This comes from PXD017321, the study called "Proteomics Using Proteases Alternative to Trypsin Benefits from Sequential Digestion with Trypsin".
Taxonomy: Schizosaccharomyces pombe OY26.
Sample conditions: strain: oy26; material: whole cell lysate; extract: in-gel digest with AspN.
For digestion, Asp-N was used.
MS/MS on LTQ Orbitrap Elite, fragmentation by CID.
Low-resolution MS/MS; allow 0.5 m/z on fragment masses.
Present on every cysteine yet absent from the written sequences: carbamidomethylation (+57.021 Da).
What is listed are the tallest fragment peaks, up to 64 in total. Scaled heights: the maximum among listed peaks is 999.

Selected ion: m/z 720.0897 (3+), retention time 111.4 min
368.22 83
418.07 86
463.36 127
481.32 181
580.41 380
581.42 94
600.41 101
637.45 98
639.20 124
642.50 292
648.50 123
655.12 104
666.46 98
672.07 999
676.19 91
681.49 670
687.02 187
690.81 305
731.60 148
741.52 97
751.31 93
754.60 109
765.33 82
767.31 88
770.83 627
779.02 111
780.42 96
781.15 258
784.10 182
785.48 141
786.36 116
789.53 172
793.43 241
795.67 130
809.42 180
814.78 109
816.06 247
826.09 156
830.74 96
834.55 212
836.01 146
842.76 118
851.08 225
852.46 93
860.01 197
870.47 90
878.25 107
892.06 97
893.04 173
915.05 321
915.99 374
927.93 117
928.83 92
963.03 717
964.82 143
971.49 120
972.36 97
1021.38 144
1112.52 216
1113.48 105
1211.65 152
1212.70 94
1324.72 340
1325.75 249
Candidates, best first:
1. DAATIIRELEVIHPAAKLVV (99%)
Mods: none | Mass error: -2.3 ppm | Explained intensity: 38% | Backbone bonds with an ion: 11 of 19 | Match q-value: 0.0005 | Protein match: Probable T-complex protein 1 subunit theta (cct8, P78921) | Location: 67-86 | Taxon: Schizosaccharomyces pombe | Measured neutral mass: 2157.247 Da | Residues the ladder does not order: D1-R7, L9-E10
Explained peaks:
600.41,y6
681.49,b19(3+)
731.60,b13(2+)
741.52,b7
770.83,b14-18(2+)
834.55,y8
851.08,b16(2+)
852.46,b8-18
870.47,b8
915.05,b17(2+)
963.03,b18-18(2+) or b18-17(2+)
971.49,b18(2+)
1021.38,b19(2+)
1112.52,b10
1113.48,b10 isotope
1211.65,b11
1212.70,b11 isotope
1324.72,b12
1325.75,b12 isotope